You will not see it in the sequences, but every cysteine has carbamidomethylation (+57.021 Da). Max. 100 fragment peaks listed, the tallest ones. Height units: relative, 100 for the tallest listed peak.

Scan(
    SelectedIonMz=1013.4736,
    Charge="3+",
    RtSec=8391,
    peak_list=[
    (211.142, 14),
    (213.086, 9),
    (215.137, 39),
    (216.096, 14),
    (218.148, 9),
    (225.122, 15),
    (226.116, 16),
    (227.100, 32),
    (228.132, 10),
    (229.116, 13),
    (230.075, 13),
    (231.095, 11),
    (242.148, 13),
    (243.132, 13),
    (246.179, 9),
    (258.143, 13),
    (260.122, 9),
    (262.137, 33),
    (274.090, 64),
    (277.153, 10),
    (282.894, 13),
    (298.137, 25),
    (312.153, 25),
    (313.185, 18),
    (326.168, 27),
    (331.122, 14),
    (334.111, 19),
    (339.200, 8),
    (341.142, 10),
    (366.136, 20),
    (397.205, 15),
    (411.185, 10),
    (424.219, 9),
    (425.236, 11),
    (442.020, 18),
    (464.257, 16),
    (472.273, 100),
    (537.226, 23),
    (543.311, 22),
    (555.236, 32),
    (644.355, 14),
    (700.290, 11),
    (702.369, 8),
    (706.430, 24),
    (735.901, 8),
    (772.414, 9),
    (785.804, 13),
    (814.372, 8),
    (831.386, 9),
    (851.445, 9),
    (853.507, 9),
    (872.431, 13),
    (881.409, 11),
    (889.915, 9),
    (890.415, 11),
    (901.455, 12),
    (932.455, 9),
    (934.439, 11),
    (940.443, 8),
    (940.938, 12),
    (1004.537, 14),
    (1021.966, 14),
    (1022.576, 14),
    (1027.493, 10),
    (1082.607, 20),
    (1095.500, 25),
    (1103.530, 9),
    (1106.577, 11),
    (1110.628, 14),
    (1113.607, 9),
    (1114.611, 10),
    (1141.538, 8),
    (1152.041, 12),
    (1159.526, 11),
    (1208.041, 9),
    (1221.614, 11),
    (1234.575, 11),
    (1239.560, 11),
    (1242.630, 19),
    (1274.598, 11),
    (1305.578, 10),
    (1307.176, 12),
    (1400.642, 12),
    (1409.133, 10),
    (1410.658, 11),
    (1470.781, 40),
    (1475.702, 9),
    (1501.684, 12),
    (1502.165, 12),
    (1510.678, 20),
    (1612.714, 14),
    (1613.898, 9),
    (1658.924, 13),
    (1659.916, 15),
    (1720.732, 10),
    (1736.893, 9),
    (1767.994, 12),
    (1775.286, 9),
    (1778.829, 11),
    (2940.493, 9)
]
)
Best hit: ELDNTYIFYTSDNGYHTGQFSLPIDK (0.90)
Explained intensity: 29% | Backbone bonds with an ion: 10 of 25 | Protein match: N-acetylglucosamine-6-sulfatase (gnsb, A0A671YUG8) | Neutral mass: 3037.399 Da
Peak assignments:
a(2) 215.137
b(2)-H2O 225.122
b(2) 243.132
y(2) 262.137
PID internal 326.168
DNT internal 331.122
YIF internal 424.219
y(4) 472.273
b(5)-H2O 555.236
b(7)-H2O 831.386
y(16)-NH3 2+ 881.409
y(16) 2+ 889.915
y(16) 2+ iso1 890.415
y(17) 2+ 940.443
y(17) 2+ iso1 940.938
y(9) 1004.537
y(18) 2+ 1021.966
y(19) 2+ 1095.500
y(20) 2+ 1152.041
b(9) 1159.526
y(11) 1242.630
y(16) 1778.829

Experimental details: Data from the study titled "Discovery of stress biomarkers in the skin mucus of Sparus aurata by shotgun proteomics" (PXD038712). The sample analysed here came from Sparus aurata. The sample: material: skin mucus; treatment: repeated net-handling. The digest was prepared with trypsin. Spectra were acquired on Q Exactive.